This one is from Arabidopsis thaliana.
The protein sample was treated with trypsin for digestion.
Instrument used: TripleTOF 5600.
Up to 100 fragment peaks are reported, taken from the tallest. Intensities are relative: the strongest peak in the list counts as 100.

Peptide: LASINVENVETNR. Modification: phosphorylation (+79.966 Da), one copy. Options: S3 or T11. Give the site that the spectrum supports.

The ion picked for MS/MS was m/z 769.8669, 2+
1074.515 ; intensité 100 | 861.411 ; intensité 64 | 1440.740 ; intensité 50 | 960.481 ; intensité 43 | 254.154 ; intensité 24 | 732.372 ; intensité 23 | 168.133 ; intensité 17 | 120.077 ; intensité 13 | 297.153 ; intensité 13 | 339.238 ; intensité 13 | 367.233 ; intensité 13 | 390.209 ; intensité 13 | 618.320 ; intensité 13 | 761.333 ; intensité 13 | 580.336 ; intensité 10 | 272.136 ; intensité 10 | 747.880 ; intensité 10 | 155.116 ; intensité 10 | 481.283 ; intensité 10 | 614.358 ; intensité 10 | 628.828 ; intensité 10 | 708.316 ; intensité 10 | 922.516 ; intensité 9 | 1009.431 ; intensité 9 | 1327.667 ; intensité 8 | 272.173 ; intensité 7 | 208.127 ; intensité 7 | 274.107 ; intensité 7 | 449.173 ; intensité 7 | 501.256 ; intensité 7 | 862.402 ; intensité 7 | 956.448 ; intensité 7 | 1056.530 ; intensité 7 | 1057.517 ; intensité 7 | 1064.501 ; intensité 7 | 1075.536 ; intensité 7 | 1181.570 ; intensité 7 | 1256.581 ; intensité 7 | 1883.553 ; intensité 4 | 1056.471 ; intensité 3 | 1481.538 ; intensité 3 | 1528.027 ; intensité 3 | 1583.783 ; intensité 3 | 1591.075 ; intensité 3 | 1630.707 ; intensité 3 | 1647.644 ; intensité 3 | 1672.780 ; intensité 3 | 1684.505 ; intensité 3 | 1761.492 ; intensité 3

LAS(+79.97)INVENVETNR, with S3 as the site. y7 at 861.411, y8 at 960.481 and y9 at 1074.515: consistent with S3, not with T11.

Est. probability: 99%
Ions assigned: 390.209 (y3) | 618.320 (y5) | 732.372 (y6) | 861.411 (y7) | 960.481 (y8) | 1074.515 (y9) | 272.136 (y2-NH3) | 1327.667 (y12-H3PO4) | 254.154 (b3-H3PO4) | 367.233 (b4-H3PO4) | 481.283 (b5-H3PO4) | 580.336 (b6-H3PO4) | 922.516 (b9-H3PO4)